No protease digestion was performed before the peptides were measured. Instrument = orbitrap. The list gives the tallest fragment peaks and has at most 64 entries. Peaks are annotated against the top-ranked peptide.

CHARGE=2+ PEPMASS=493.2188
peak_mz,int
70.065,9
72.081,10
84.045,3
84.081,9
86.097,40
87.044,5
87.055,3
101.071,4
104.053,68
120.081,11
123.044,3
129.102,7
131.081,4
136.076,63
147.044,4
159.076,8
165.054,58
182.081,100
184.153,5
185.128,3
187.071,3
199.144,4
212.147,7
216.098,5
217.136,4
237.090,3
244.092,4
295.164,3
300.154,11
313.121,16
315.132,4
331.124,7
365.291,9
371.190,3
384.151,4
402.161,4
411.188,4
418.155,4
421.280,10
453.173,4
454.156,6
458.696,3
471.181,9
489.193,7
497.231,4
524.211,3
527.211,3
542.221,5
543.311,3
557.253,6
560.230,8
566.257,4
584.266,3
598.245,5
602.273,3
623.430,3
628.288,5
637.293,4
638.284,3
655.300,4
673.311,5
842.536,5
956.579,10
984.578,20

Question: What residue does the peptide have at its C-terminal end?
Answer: The residue is tyrosine (Y).

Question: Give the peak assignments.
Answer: 84.045 = Imm-Q-NH3, 86.097 = Imm-L/I, 101.071 = Imm-Q, 104.053 = Imm-M, 131.081 = a_2, 136.076 = Imm-Y, 159.076 = b_2, 182.081 = y_1, 185.128 = internal AL, 187.071 = internal DA, 216.098 = internal SQ, 244.092 = internal QD, 300.154 = internal DAL, 313.121 = y_2, 315.132 = internal QDA, 331.124 = internal SQD, 402.161 = internal SQDA, 418.155 = internal SSQD, 471.181 = b_5-H2O, 489.193 = b_5, 542.221 = b_6-H2O, 560.230 = b_6, 655.300 = b_7-H2O, 673.311 = b_7

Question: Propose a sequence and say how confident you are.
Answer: ASSQDALMY
Chance of being right: 0.98
Other contenders: none